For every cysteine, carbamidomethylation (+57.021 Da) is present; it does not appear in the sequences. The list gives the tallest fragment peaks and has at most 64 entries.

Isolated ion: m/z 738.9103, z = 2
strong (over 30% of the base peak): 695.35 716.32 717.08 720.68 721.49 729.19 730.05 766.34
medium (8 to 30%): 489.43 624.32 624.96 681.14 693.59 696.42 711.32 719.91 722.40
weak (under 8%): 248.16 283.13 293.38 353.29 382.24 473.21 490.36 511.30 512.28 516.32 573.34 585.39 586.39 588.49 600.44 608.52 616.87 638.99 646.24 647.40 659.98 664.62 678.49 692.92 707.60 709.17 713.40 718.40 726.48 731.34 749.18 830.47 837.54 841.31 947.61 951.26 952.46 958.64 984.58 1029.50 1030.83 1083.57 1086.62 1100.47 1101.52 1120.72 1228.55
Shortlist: no confident match
Observed mass: 1475.806 Da

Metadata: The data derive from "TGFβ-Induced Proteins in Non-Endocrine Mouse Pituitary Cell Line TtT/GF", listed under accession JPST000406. This sample is of Mus musculus origin. Recorded for this sample: strain: TtT/GF; material: cultured cells; silac mix: vehicle (light) and TGFβ (heavy); fraction: fraction 9. Enzyme: trypsin. These spectra were measured on LTQ Orbitrap. Fragment tolerance: 0.5 m/z.